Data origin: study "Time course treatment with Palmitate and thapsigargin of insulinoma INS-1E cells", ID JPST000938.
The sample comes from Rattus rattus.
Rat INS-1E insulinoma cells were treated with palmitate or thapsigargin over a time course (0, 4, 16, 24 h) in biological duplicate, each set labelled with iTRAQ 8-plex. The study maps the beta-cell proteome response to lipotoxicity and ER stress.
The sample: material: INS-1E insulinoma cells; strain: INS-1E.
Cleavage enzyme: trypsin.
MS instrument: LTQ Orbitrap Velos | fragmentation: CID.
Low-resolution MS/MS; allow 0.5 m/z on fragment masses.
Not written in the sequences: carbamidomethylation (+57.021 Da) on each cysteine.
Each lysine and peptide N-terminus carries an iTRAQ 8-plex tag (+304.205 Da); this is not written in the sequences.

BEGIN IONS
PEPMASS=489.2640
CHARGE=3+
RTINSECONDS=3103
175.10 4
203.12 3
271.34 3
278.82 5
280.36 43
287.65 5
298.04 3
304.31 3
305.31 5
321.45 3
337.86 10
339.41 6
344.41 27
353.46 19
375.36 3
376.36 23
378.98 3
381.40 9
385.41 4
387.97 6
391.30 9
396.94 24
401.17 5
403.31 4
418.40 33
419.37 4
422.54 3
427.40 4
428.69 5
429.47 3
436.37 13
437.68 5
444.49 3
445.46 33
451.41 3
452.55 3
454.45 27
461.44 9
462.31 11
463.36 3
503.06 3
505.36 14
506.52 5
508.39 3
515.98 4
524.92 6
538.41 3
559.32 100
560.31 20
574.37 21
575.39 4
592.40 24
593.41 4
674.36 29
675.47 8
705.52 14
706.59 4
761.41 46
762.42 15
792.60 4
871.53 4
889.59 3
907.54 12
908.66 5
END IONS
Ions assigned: 559.32: y5; 761.41: y7; 280.36: y5 2+; 418.40: b1; 445.46: b6-H2O 2+; 674.36: y6; 454.45: b6 2+; 396.94: b5 2+; 592.40: b3; 574.37: b3-H2O; 560.31: y5 isotope; 353.46: b4 2+; 762.42: y7 isotope; 705.52: b4; 505.36: b2; 907.54: b6; 462.31: y4; 337.86: y6 2+; 391.30: y3; 381.40: y7 2+; 675.47: y6 isotope; 524.92: y10 2+; 908.66: b6 isotope; 506.52: b2 isotope; 792.60: b5; 593.41: b3 isotope; 419.37: b1 isotope; 175.10: y1; 706.59: b4 isotope; 575.39: b3-H2O isotope; 538.41: b8 2+; 889.59: b6-H2O; 463.36: y4 isotope; 304.31: y2
Candidates:
  LSSLSDPASER [secure, 99%]
PTMs: only the fixed ones
Chemical formula: C54[13C]7H104N17[15N]O23
Calculated monoisotopic mass: 1464.7727 Da
Error: -1.7 ppm
Intensity explained: 77%
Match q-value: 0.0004
Order not shown by the fragments: none